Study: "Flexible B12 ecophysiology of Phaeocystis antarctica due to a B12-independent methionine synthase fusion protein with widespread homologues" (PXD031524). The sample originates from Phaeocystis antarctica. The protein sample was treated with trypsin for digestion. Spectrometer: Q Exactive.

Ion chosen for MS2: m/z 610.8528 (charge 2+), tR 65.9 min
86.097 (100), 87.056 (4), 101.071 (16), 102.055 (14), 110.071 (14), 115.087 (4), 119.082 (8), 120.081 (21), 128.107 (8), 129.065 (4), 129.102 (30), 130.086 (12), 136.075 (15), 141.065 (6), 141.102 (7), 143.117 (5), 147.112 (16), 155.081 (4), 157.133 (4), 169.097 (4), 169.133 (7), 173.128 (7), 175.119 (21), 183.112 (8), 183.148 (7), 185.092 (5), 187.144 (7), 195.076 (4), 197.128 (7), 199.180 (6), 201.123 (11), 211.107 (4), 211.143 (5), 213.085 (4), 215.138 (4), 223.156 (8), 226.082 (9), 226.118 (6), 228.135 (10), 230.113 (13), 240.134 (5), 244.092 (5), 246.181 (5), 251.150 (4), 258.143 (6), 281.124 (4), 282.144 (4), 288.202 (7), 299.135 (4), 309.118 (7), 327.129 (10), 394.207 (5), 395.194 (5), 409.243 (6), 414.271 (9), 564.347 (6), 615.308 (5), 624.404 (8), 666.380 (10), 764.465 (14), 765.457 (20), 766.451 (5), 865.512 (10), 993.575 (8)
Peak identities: [(86.097, "imm. L/I"), (87.056, "imm. N"), (101.071, "imm. Q"), (136.075, "imm. Y"), (175.119, "y1"), (211.107, "b2-NH3"), (228.135, "b2"), (288.202, "y2"), (564.347, "y4"), (764.465, "y6"), (865.512, "y7"), (993.575, "y8")]
Proposed peptides:
* LNQTSLYILR (99%)
Modifications: none | Formula: C55H93N15O16 | Intensity explained: 35% | Cleavages seen: 6 of 9 | Protein's organism: Phaeocystis antarctica | Measured neutral mass: 1219.691 Da | Residues whose order the peaks leave open: L1-N2, S5-L6, Y7-I8